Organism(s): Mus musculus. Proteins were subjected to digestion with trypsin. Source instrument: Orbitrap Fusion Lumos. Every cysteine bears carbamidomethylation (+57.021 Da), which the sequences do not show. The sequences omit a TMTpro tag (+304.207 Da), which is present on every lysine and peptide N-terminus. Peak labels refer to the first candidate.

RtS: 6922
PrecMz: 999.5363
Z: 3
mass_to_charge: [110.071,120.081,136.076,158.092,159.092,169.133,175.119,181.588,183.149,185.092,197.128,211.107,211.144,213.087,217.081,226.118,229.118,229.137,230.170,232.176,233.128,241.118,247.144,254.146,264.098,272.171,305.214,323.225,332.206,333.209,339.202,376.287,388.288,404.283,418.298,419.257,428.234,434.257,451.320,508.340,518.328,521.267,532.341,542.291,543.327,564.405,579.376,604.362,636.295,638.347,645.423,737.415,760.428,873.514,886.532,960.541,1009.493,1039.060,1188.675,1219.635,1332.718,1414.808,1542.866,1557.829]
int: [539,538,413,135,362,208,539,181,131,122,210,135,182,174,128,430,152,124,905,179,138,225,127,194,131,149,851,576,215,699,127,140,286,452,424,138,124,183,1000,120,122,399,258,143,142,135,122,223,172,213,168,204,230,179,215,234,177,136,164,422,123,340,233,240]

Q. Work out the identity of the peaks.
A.
mz,ion
175.12,y1 +R
521.27,y5
636.30,y6 +N[+0.9840]
1009.49,y9 +PYI
1219.64,y11 +PL
1332.72,y12 +L
1557.83,y14 +PQ
419.26,b1 +N
518.33,b2 +V
760.43,b4 +NQ
873.51,b5 +L
960.54,b6 +S
158.09,y1-NH3
339.20,int(LPQ)
136.08,imm Y
305.21,intact tag

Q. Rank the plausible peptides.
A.
  NVNQLSPDGPLPQLPLPYIN[+0.9840]SSATR: 0.99

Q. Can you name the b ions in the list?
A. b1, b2, b4, b5 and b6.

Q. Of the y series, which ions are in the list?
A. y1, y5, y6, y9, y11, y12 and y14.